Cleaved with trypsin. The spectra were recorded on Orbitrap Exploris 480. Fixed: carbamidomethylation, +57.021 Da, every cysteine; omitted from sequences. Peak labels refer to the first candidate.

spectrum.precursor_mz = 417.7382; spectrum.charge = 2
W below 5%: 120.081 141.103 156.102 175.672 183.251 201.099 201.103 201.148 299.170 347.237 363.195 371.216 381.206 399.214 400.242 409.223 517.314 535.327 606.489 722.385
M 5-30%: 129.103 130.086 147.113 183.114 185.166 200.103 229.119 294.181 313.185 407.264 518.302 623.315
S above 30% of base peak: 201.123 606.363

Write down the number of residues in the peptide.
Length: 7 residues.

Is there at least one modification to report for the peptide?
No modification to report.

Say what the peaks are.
120.081 = imm F | 129.103 = y1-H2O+ | 130.086 = y1-NH3+ | 147.113 = y1+ | 200.103 = int(AQ) | 201.123 = a2+ | 229.119 = b2+ | 294.181 = y2+ | 313.185 = int(LAQ) | 407.264 = y3+ | 409.223 = prec-NH3++ | 517.314 = y4-H2O+ | 518.302 = y4-NH3+ | 535.327 = y4+ | 606.363 = y5+

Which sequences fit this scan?
1. DLAQLFK: firm, 98%

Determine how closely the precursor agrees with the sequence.
Calc. m/z 417.7396, error -3.4 ppm.

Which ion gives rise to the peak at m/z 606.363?
The ion y5+ gives the peak at m/z 606.363; it corresponds to the last 5 residues (AQLFK), charge 1+.

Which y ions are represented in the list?
y1, y2, y3, y4 and y5.

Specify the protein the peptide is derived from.
DNA, SC102 (AO090102000152, Q2UB14, Aspergillus oryzae), residues 88 to 94.